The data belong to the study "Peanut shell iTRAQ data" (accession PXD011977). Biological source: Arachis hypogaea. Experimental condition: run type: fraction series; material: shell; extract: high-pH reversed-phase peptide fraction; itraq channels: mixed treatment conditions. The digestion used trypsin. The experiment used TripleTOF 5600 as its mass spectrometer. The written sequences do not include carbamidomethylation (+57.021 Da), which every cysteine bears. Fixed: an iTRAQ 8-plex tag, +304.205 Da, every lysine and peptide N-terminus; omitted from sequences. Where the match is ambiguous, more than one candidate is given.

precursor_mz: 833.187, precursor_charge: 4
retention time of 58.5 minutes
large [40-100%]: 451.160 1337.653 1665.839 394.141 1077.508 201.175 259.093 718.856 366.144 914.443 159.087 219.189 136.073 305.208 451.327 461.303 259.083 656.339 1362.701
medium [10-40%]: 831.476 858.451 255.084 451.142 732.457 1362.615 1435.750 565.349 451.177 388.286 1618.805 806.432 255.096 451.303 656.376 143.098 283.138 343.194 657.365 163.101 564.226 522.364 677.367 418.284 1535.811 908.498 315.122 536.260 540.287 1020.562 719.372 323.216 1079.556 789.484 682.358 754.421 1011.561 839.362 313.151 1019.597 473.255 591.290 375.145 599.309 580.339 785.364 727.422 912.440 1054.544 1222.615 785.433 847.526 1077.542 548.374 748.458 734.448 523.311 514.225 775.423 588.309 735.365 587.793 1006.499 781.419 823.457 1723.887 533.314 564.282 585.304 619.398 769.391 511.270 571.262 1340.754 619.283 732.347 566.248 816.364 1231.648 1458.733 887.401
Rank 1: RPASN(deam)MDPYVVTSMIAETTILWKP
Assignment confidence: 0.85
PTMs: deamidation on N5
Matched intensity: 12%
Cleavages seen: 10 of 23
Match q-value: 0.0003
Measured neutral mass: 3328.719 Da
Order not shown by the fragments: R1-N5, M6-D7, T12-S13, M14-I20, K23-P24
Assigned peaks: 1337.653 b9; 718.856 b10^2+; 831.476 b5; 1618.805 b12-18; 1535.811 b11; 847.526 y4; 1077.542 b7; 548.374 y2; 734.448 y3; 587.793 b8^2+; 1723.887 b13